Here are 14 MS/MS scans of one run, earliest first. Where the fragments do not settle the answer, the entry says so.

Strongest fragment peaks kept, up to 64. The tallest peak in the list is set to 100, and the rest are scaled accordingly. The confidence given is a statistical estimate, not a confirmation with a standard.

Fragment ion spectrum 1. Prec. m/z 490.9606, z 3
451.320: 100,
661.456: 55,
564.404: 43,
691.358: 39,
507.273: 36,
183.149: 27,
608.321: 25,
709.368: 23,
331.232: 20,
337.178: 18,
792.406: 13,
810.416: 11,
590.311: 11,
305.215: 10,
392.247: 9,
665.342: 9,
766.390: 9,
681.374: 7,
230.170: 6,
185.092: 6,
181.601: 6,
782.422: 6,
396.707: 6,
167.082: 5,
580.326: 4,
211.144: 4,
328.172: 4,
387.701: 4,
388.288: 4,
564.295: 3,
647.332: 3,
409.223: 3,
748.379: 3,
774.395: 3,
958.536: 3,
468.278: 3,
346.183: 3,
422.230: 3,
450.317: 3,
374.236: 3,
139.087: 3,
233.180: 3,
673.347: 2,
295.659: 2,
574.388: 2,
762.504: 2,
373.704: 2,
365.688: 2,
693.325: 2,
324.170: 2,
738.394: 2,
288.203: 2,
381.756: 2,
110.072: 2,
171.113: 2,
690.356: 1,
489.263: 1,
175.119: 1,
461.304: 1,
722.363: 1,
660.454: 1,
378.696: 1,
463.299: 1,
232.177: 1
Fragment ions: 451.320 y1, 564.404 y2, 661.456 y3, 331.232 y3^2, 762.504 y4, 381.756 y4^2, 392.247 b1, 507.273 b2, 608.321 b3, 709.368 b4, 810.416 b5, 489.263 b2-18, 590.311 b3-18, 691.358 b4-18, 792.406 b5-18, 580.326 a3, 681.374 a4, 782.422 a5, 183.149 internal PI-28, 211.144 internal PI, 305.215 cleaved tag
Peptide candidates: {"(tmtpro)-SDTTTPIK(tmtpro)": "99%"}

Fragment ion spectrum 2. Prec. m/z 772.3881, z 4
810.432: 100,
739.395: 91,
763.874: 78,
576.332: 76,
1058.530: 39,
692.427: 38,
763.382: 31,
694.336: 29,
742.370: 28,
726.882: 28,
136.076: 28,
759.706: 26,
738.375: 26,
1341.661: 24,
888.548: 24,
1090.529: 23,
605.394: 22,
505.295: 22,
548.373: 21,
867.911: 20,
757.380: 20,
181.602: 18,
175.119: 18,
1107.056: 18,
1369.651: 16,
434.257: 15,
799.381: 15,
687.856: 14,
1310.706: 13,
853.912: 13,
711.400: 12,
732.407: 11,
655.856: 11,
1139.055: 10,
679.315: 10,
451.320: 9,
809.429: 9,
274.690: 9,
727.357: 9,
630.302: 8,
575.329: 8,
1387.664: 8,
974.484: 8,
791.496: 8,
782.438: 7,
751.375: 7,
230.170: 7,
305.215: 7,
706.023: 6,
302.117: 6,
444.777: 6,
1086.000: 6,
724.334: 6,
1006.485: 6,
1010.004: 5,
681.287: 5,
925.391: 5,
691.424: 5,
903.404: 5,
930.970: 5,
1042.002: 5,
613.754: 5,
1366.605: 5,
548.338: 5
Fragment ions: no assignments
Peptide candidates: no peptide assigned

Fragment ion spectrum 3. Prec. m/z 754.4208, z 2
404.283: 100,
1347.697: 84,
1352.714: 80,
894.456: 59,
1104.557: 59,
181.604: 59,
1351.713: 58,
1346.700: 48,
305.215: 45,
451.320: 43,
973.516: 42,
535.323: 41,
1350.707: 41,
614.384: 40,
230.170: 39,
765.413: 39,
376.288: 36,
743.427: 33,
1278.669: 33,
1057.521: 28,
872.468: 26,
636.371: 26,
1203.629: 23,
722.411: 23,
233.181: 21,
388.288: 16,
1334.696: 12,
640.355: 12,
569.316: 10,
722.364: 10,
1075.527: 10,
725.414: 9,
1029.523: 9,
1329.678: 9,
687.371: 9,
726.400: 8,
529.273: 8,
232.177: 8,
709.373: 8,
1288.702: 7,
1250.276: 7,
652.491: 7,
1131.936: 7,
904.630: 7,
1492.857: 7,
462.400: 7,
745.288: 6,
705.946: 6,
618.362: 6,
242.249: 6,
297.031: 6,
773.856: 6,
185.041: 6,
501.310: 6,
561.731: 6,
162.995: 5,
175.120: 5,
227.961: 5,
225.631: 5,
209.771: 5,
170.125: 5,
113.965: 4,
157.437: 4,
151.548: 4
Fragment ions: 451.320 y1, 614.384 y2, 743.427 y3, 872.468 y4, 973.516 y5, 1104.557 y6, 404.283 b1, 535.323 b2, 636.371 b3, 765.413 b4, 894.456 b5, 1057.521 b6, 725.414 y3-18, 726.400 y3-17, 618.362 b3-18, 376.288 a1, 1029.523 a6, 305.215 cleaved tag
Peptide candidates: {"(tmtpro)-VMTEEYK(tmtpro)": "99%"}

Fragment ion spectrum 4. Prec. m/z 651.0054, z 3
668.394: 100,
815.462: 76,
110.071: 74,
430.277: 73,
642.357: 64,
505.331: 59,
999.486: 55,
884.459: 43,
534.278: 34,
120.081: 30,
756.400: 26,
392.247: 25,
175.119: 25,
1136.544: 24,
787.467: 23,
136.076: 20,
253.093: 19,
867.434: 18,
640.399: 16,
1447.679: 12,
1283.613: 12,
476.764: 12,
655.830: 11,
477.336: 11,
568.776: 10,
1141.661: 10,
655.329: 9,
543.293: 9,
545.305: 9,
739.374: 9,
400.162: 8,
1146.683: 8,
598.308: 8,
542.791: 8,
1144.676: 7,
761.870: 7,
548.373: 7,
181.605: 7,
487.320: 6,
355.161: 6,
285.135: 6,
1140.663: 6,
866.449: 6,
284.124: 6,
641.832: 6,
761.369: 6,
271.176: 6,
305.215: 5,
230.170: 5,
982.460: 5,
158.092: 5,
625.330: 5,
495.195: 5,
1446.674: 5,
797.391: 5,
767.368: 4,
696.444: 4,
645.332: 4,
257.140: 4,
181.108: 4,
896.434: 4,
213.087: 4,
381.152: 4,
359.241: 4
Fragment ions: 175.119 y1, 359.241 y3, 430.277 y4, 545.305 y5, 642.357 y6, 756.400 y7, 884.459 y8, 999.486 y9, 1136.544 y10, 568.776 y10^2, 1283.613 y11, 1446.674 y12, 392.247 b1, 505.331 b2, 668.394 b3, 815.462 b4, 476.764 b5^2, 534.278 b6^2, 598.308 b7^2, 655.329 b8^2, 761.369 b10^2, 158.092 y1-17, 271.176 y2-17, 625.330 y6-17, 739.374 y7-17, 866.449 y8-18, 867.434 y8-17, 982.460 y9-17, 487.320 b2-18, 477.336 a2, 640.399 a3, 787.467 a4, 645.332 prec-17^3, 213.087 internal PD, 253.093 internal HD, 257.140 internal FH-28, 284.124 internal PDA, 285.135 internal FH, 355.161 internal PDAA, 381.152 internal HDQ, 400.162 internal FHD, 495.195 internal HDQN, 110.071 immonium H, 120.081 immonium F, 136.076 immonium Y, 305.215 cleaved tag, 655.830 b8^2 iso1, 761.870 b10^2 iso1
Peptide candidates: {"(tmtpro)-SIYFHDQNPDAALR": "99%"}

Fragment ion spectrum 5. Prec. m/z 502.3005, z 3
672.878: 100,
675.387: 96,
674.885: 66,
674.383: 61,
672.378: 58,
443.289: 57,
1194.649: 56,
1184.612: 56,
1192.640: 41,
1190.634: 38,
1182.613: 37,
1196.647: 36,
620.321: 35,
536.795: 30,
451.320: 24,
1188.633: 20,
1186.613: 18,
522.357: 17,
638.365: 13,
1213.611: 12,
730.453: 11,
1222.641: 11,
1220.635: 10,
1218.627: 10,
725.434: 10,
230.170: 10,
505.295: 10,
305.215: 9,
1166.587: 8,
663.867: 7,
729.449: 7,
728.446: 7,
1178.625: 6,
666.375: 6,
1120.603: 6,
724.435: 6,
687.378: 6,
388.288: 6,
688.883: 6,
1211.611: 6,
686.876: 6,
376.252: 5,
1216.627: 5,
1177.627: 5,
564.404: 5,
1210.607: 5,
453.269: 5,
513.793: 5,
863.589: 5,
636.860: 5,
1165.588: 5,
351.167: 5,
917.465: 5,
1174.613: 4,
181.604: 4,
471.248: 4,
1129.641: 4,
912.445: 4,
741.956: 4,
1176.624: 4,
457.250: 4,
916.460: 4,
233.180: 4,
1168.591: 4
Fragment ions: 451.320 y1, 564.404 y2, 863.589 y5, 1129.641 y7, 376.252 b1, 505.295 b2, 305.215 cleaved tag
Peptide candidates: {"(tmtpro)-AEDSVLLK(tmtpro) with a sodium ion in place of a proton (+21.982 Da) (unlocalised)": "40%"}

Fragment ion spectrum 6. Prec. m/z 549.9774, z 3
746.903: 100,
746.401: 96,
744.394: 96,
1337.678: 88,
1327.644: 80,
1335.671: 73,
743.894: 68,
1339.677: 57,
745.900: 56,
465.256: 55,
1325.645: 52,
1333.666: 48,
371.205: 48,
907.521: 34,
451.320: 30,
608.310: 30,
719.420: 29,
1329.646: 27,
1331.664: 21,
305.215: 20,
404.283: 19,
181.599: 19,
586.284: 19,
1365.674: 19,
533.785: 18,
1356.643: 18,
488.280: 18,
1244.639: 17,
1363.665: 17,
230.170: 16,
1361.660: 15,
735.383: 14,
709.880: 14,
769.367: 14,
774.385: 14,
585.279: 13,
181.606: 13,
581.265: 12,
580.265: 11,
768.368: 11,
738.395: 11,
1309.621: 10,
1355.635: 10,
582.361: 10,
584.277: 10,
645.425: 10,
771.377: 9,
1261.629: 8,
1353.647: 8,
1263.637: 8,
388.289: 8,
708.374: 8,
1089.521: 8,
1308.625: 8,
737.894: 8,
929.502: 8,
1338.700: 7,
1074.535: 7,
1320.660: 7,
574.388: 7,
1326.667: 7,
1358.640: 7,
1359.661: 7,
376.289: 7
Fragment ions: 451.320 y1, 582.361 y2, 719.420 y3, 1074.535 y6, 1244.639 y8, 404.283 b1, 574.388 b3, 645.425 b4, 929.502 b6, 533.785 b7^2, 376.289 a1, 305.215 cleaved tag
Peptide candidates: {"(tmtpro)-VGIAFDHMK(tmtpro), carrying a sodium ion in place of a proton (+21.982 Da) at an undetermined site": "40%"}

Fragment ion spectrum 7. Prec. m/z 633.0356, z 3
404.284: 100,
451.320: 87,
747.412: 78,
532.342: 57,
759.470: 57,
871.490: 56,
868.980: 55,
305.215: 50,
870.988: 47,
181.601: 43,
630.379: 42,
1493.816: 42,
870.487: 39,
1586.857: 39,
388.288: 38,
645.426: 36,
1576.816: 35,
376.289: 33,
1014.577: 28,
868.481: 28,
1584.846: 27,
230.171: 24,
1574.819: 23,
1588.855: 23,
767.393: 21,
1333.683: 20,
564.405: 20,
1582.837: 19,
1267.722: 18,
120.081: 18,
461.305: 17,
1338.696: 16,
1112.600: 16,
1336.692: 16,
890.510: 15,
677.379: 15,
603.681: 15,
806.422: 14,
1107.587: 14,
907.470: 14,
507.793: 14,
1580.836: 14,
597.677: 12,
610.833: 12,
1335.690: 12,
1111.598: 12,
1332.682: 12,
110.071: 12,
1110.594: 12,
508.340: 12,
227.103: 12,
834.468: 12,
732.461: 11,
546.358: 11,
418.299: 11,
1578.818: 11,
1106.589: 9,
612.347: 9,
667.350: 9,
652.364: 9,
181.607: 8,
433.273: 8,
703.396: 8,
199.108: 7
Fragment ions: 451.320 y1, 564.405 y2, 1014.577 y6, 507.793 y6^2, 1267.722 y9, 1493.816 y11, 747.412 y11^2, 404.284 b1, 630.379 b3, 1333.683 b10, 376.289 a1, 305.215 cleaved tag
Peptide candidates: {"(tmtpro)-VPEPGVPTETIK(tmtpro), carrying a sodium ion in place of a proton (+21.982 Da) at an undetermined site": "40%"}

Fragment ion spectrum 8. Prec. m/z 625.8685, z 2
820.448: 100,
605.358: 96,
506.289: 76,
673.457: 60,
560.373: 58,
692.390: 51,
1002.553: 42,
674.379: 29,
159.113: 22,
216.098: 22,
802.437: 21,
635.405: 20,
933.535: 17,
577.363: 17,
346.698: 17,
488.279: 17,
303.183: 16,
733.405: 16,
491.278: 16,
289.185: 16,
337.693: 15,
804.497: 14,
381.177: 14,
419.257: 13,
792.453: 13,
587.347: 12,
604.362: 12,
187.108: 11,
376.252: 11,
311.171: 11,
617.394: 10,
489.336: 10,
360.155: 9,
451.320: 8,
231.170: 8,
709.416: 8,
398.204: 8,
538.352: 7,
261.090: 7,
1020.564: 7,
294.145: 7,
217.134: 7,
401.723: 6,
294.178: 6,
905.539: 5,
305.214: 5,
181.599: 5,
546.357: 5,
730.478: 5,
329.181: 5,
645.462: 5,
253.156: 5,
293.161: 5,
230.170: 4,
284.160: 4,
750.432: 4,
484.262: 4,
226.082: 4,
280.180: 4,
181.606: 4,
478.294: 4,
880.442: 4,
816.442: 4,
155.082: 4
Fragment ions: 231.170 y2, 419.257 b1, 506.289 b2, 605.358 b3, 692.390 b4, 820.448 b5, 933.535 b6, 1020.564 b7, 488.279 b2-18, 587.347 b3-18, 674.379 b4-18, 802.437 b5-18, 1002.553 b7-18, 478.294 a2, 577.363 a3, 792.453 a5, 905.539 a6, 159.113 internal SV-28, 187.108 internal SV, 216.098 internal SQ, 311.171 internal SQI-18, 329.181 internal SQI, 305.214 cleaved tag
Peptide candidates: {"(tmtpro)-NSVSQISVL": "99%"}

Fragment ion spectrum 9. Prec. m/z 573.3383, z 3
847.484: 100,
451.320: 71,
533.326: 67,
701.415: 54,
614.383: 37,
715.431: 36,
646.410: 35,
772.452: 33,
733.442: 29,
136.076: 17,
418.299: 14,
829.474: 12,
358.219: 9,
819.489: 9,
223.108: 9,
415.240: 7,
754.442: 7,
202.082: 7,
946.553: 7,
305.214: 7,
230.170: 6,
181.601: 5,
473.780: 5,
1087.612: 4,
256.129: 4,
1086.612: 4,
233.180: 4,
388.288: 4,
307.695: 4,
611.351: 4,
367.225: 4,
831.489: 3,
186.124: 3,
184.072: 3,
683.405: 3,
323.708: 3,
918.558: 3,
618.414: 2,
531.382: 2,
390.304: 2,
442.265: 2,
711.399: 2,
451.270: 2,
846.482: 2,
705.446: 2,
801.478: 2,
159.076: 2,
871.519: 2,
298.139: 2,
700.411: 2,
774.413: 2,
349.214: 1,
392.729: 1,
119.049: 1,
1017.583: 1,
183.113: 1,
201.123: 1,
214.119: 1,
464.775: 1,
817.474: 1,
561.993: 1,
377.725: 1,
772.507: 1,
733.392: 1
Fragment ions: 451.320 y1, 614.383 y2, 307.695 y2^2, 701.415 y3, 772.452 y4, 871.519 y5, 418.299 b1, 533.326 b2, 646.410 b3, 733.442 b4, 847.484 b5, 946.553 b6, 1017.583 b7, 683.405 y3-18, 754.442 y4-18, 377.725 y4-18^2, 715.431 b4-18, 829.474 b5-18, 1086.612 b8-18, 390.304 a1, 618.414 a3, 705.446 a4, 819.489 a5, 918.558 a6, 159.076 internal AS, 183.113 internal LS-18, 184.072 internal SN-18, 186.124 internal NV-28, 201.123 internal LS, 202.082 internal SN, 214.119 internal NV, 136.076 immonium Y, 305.214 cleaved tag, 1087.612 b8-18 iso1
Peptide candidates: {"(tmtpro)-LDLSNVASYK(tmtpro)": "99%"}

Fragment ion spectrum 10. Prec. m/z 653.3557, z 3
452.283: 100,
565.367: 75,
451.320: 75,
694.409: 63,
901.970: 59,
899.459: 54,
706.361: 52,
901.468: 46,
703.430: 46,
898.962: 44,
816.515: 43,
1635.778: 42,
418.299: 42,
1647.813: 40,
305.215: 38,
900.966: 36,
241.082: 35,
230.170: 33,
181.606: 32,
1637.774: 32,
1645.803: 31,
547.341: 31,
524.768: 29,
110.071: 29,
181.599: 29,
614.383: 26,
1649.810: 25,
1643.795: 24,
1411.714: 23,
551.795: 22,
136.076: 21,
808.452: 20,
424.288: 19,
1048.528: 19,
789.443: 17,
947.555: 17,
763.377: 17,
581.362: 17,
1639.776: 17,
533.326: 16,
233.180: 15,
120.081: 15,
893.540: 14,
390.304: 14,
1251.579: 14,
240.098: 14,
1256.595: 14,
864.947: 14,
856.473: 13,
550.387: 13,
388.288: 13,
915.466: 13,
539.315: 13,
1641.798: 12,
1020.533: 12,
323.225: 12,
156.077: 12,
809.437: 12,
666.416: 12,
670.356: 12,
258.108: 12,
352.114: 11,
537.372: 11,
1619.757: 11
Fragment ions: 451.320 y1, 551.795 y6^2, 1411.714 y9, 706.361 y9^2, 418.299 b1, 547.341 b2, 856.473 b5, 390.304 a1, 305.215 cleaved tag
Peptide candidates: {"(tmtpro)-IEPPDNSELWK(tmtpro) with a sodium ion in place of a proton (+21.982 Da) (unlocalised)": "25%"}

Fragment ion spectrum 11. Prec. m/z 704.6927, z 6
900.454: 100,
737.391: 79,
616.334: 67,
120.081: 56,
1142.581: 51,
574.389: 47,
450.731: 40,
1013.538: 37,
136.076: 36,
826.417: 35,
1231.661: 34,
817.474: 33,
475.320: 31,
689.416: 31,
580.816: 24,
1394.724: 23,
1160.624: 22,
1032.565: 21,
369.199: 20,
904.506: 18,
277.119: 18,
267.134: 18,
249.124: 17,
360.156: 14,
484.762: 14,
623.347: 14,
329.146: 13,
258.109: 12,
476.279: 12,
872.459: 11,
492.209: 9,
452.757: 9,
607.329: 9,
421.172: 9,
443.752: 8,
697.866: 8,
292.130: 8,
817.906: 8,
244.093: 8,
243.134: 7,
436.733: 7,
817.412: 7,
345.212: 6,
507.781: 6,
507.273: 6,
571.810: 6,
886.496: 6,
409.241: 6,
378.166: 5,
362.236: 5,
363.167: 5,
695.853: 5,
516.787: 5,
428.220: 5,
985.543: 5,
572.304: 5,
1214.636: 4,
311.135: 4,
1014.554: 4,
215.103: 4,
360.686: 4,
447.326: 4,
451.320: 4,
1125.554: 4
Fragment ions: no assignments
Peptide candidates: no confident match

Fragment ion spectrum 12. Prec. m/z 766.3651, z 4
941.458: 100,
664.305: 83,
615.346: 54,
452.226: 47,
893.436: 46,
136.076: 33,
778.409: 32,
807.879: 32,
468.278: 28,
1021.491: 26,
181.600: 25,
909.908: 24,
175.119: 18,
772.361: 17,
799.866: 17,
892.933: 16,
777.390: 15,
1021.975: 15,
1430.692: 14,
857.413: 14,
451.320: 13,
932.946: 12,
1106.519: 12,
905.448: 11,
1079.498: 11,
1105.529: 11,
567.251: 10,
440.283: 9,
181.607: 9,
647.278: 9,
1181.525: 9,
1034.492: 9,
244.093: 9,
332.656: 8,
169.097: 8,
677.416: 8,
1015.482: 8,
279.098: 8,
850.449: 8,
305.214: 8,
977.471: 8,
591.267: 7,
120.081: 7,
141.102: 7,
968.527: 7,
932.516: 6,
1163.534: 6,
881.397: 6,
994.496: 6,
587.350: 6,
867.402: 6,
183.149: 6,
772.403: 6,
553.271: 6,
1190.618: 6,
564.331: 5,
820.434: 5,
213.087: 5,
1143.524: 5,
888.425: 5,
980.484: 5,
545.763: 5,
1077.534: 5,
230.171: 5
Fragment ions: 175.119 y1, 452.226 y3, 567.251 y4, 664.305 y5, 332.656 y5^2, 777.390 y6, 905.448 y7, 772.361 y13^2, 807.879 y14^2, 857.413 y15^2, 892.933 y16^2, 941.458 y17^2, 468.278 b1, 615.346 b2, 778.409 b3, 893.436 b4, 1021.491 b5, 1181.525 b6, 647.278 y5-17, 888.425 y7-17, 932.946 y17-17^2, 440.283 a1, 587.350 a2, 141.102 internal PA-28, 169.097 internal PA, 213.087 internal PD, 244.093 internal DQ, 279.098 internal YD, 120.081 immonium F, 136.076 immonium Y, 305.214 cleaved tag
Peptide candidates: {"(tmtpro)-YFYDQC(cam)PAVAGYGPIEQLPDYNR, carrying a sodium ion in place of a proton (+21.982 Da) at an undetermined site": "90%"}

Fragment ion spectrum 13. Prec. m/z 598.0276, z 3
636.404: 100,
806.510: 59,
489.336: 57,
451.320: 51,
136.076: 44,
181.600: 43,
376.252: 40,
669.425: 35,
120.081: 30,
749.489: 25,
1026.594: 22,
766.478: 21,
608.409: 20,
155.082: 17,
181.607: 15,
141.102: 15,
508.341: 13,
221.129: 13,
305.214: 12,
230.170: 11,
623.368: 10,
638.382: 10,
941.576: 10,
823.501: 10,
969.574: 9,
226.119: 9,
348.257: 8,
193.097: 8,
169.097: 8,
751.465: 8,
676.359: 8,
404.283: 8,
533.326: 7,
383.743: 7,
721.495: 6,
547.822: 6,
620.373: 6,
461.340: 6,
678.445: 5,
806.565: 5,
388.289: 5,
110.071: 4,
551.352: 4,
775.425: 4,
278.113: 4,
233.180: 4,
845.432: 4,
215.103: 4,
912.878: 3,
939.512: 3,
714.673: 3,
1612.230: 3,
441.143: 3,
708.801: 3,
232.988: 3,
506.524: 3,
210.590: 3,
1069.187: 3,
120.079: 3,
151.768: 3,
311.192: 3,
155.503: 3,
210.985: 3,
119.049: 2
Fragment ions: 451.320 y1, 669.425 y3, 766.478 y4, 383.743 y4^2, 823.501 y5, 376.252 b1, 489.336 b2, 636.404 b3, 749.489 b4, 806.510 b5, 969.574 b6, 1026.594 b7, 348.257 a1, 461.340 a2, 608.409 a3, 721.495 a4, 941.576 a6, 141.102 internal PA-28, 155.082 internal GP, 169.097 internal PA, 226.119 internal GPA, 278.113 internal GYG, 120.081 immonium F, 136.076 immonium Y, 305.214 cleaved tag
Peptide candidates: {"(tmtpro)-ALFIGYGPAFK(tmtpro)": "99%"}

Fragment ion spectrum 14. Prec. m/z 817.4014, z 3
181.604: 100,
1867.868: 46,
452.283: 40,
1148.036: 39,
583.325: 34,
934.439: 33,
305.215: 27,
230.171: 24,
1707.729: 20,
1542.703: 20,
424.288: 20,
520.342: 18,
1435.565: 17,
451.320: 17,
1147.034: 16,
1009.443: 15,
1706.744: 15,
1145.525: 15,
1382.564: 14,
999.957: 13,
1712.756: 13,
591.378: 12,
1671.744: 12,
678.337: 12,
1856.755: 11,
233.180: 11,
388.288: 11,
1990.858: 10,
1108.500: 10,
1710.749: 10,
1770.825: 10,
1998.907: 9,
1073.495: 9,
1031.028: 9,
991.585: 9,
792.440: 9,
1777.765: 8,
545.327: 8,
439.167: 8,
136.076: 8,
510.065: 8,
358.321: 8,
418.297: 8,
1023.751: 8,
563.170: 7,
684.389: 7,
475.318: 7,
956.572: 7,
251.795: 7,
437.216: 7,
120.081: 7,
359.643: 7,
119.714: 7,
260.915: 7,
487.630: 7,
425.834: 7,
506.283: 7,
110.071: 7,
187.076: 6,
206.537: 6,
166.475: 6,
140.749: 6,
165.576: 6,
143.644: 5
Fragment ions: 451.320 y1, 1108.500 y6, 1542.703 y10, 1671.744 y11, 1770.825 y12, 1867.868 y13, 934.439 y13^2, 1998.907 y14, 999.957 y14^2, 452.283 b1, 583.325 b2, 424.288 a1, 120.081 immonium F, 305.215 cleaved tag
Peptide candidates: {"(tmtpro)-FMPVEGMVFC(cam)SVEC(cam)K(tmtpro), carrying a sodium ion in place of a proton (+21.982 Da) at an undetermined site": "90%"}

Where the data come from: Taxonomy: Mus musculus. The sample was digested using trypsin. The instrument was Orbitrap Eclipse, and the fragmentation method was HCD.